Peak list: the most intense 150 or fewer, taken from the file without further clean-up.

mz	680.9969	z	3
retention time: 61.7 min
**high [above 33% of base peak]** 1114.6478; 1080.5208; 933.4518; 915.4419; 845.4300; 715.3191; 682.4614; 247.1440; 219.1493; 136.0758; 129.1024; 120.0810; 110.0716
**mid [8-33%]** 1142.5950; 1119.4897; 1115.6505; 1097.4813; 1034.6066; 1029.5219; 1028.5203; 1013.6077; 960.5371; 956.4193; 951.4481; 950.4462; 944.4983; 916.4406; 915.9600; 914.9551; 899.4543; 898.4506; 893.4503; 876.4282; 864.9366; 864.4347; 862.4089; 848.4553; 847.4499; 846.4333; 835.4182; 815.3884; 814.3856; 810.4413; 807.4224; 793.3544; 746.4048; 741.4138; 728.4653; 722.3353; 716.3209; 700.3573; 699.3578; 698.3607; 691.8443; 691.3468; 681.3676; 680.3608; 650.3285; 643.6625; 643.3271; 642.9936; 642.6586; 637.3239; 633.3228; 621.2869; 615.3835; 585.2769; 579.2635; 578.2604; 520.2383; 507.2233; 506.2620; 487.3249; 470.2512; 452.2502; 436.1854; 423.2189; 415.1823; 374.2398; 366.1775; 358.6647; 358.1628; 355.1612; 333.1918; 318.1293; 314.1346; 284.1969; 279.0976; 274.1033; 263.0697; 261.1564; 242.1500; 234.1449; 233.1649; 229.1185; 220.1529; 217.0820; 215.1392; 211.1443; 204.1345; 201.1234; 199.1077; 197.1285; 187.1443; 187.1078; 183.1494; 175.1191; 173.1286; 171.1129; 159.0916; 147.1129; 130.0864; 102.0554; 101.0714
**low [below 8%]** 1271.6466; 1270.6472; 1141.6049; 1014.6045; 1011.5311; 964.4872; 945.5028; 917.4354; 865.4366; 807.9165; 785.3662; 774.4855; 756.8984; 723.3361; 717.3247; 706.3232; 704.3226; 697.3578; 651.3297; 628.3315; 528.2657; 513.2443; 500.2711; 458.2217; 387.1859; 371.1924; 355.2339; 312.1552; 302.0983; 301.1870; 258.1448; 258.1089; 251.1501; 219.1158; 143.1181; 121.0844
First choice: KYDVDTLDM(+15.99)VFLDHWK
ID confidence: 0.99
Modified residues: oxidation on M9
Chemical formula: C94H137N21O28S
Monoisotopic mass: 2039.9663 Da
Matched intensity: 29%
Bond coverage: 12 of 15
Taxon: Mus musculus
Observed mass: 2039.969 Da
Fragment assignments: {"110.0716": "Imm-H", "120.0810": "Imm-F", "121.0844": "Imm-F isotope", "129.1024": "y1-H2O", "130.0864": "y1-NH3", "136.0758": "Imm-Y", "147.1129": "y1", "159.0916": "Imm-W", "333.1918": "y2", "366.1775": "internal LDH", "423.2189": "y6++", "470.2512": "y3", "506.2620": "b4", "513.2443": "internal FLDH", "585.2769": "y4", "621.2869": "b5", "698.3607": "y5", "699.3578": "y5 isotope", "704.3226": "b6-H2O", "722.3353": "b6", "723.3361": "b6 isotope", "807.4224": "a7", "835.4182": "b7", "845.4300": "y6", "846.4333": "y6 isotope", "944.4983": "y7", "945.5028": "y7 isotope", "950.4462": "b8", "951.4481": "b8 isotope", "1097.4813": "b9"}
Looks chimeric with: LPTDTLQELLTVHAAC(+57.02)EK, charge 3, m/z 680.35; its peaks: b2 211.1443, y3 436.1854, y4 507.2233, b5 528.2657, y5 578.2604, y6 715.3191, y7 814.3856, b8 898.4506, b9 1011.5311, y9 1028.5203, y10 1141.6049, y11 1270.6472

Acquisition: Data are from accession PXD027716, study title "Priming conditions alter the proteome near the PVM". Derived from Mus musculus. The study maps proteins near the Toxoplasma gondii parasitophorous vacuole membrane in infected mouse bone marrow-derived dendritic cells primed in different ways (unprimed, Pam3CSK4, IFN gamma, IFN gamma plus Pam3CSK4). Vacuole membrane regions or GBP2-positive vacuole regions were photo-biotinylated by AutoSTOMP, enriched and identified by label-free proteomics. Only one run is deposited here. Sample conditions: strain: T. gondii ME49 expressing GFP and luciferase; material: bone marrow-derived dendritic cells; treatment: Toxoplasma gondii infection; time: 2 h post-infection. Cleavage enzyme: trypsin. Fragmentation was carried out by HCD, with Q Exactive HF as the instrument.